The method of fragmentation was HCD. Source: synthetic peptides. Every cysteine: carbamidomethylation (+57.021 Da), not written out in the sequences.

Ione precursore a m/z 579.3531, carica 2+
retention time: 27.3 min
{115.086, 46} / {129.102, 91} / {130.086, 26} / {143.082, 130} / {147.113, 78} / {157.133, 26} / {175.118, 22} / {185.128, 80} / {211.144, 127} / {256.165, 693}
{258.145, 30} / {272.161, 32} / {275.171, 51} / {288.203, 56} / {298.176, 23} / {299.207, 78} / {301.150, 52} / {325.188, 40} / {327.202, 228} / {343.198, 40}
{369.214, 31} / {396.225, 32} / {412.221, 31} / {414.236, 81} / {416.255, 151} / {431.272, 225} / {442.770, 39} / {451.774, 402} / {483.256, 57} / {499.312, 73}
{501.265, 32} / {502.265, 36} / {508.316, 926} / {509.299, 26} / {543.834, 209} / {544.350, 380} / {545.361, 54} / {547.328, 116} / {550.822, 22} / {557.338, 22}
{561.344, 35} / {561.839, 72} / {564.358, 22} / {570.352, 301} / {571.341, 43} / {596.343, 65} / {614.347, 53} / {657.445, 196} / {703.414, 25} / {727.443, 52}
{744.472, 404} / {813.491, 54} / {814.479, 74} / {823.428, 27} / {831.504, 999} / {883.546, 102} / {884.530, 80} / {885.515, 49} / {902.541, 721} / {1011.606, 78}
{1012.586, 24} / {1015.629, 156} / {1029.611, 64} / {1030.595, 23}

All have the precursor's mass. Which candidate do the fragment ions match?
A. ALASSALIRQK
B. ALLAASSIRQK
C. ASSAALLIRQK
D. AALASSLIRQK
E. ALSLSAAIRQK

AALASSLIRQK (D). b and y ions with a match: 16 for A, 10 for B, 11 for C, 20 for D and 11 for E.

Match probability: 99%
Assigned peaks:
115.086: a2
129.102: y1-H2O
130.086: y1-NH3
143.082: b2
147.113: y1
157.133: internal-AL-CO
185.128: internal-AL
256.165: b3
258.145: y2-NH3
272.161: internal-LAS
275.171: y2
299.207: a4
327.202: b4
343.198: internal-ALAS
396.225: b5-H2O
414.236: b5
416.255: y7^2+
431.272: y3
442.770: y8-H2O^2+
451.774: y8^2+
483.256: b6-H2O
499.312: y9-H2O^2+
501.265: b6
508.316: y9^2+
543.834: y10^2+
544.350: y4
570.352: p-H2O^2+
596.343: b7-H2O
614.347: b7
657.445: y5
727.443: b8
744.472: y6
813.491: y7-H2O
814.479: y7-NH3
831.504: y7
884.530: y8-H2O
885.515: y8-NH3
902.541: y8
1015.629: y9